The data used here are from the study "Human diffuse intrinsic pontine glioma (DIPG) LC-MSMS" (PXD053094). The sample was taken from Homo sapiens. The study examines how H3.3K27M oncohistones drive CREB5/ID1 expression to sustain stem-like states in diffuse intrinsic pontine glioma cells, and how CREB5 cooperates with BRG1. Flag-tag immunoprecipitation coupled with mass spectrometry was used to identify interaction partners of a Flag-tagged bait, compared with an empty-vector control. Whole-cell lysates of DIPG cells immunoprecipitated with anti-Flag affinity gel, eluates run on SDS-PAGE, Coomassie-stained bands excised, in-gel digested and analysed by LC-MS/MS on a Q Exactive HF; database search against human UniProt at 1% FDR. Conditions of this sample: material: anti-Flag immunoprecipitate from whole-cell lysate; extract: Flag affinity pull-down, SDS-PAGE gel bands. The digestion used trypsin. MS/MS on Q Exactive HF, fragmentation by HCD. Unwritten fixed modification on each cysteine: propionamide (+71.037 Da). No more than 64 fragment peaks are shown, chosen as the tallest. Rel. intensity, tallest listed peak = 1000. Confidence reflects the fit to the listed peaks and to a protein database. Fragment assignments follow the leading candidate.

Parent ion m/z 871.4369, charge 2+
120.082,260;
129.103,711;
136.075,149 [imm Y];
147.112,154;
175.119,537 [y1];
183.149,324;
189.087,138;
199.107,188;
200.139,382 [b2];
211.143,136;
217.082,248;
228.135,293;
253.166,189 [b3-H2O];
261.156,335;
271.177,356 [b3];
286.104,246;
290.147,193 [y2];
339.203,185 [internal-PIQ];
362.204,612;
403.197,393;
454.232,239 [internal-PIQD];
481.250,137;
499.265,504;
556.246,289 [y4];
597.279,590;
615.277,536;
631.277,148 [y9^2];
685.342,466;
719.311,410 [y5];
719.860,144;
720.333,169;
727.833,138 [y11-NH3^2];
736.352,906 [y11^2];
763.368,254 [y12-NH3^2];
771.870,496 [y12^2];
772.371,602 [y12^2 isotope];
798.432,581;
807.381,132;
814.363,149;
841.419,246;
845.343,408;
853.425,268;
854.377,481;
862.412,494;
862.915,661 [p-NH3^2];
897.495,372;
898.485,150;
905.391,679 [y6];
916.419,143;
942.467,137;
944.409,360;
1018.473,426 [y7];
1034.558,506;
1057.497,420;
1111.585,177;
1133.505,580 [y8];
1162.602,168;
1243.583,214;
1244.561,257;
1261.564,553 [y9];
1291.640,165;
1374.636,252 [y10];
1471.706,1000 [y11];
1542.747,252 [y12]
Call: AKAPIQDIWYHEDR (very high, 99%)
Modified residues: none; Mass error: +0.5 ppm; Explained intensity: 44%; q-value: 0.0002; Source protein: Small ribosomal subunit protein mS23 (MRPS23, Q9Y3D9); Protein's organism: Homo sapiens; Neutral mass: 1740.859 Da; Residues the ladder does not order: A1-K2, H11-E12